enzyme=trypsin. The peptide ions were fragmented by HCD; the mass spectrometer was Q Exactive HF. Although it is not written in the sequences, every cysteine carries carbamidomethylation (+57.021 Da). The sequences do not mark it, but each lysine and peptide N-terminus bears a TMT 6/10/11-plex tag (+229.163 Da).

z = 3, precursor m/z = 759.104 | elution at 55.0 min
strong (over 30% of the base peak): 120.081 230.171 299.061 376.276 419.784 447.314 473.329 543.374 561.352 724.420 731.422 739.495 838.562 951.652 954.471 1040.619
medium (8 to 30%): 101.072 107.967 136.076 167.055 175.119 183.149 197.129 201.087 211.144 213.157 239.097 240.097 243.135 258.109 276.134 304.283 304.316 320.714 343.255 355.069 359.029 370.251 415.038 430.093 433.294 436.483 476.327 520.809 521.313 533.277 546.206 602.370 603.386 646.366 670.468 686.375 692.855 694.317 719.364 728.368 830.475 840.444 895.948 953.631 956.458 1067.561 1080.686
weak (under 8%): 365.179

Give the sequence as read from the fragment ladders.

The 3+ precursor ion, m/z 759.104, has neutral mass 2274.290 Da.

y series | from C-terminus | start H2O + H+ (19.018):
y1 376.276: +357.258 = K(+229.16)
y2 447.314: +71.038 = A
y3 561.352: +114.038 = N
y4 724.420: +163.068 = Y
y6 954.471: +230.051 = perhaps D + D
y7 1067.561: +113.090 = L/I
MH+ - last y ion: 1207.74 = a stretch of undetermined residues

b ladder, read from the N-terminal end, beginning with a proton (1.007):
b ion 543.374: +542.367 = a stretch of undetermined residues
b ion 739.495: +196.121 = maybe P + V; order not shown
b ion 838.562: +99.067 = V
b ion 951.652: +113.090 = L/I
b ion 1080.686: +129.034 = E

The complement of y 1067.561 lies 128.06 from b 1080.686: Q

That gives [542.367][196.121]VLEQL[230.051]YNAK; these steps do not settle the rest. Read L as L or I.

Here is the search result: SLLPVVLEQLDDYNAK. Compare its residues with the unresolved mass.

542.367 = [+229.1629]-SLL (calculated 542.363)
196.121 = PV (calculated 196.121)
230.051 = DD (calculated 230.054)
Total: 2274.288 Da calculated, 2274.290 Da from the precursor.

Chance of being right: 99%
Fragment annotation:
* 376.276 = y1
* 447.314 = y2
* 561.352 = y3
* 724.420 = y4
* 954.471 = y6
* 1067.561 = y7
* 719.364 = y10++
* 543.374 = b3
* 739.495 = b5
* 838.562 = b6
* 951.652 = b7
* 1080.686 = b8
* 183.149 = LP-CO internal
* 197.129 = PV internal
* 211.144 = LP internal
* 240.097 = EQ-H2O internal
* 243.135 = LE internal
* 258.109 = EQ internal
* 101.072 = imm. Q
* 136.076 = imm. Y
* 230.171 = cleaved tag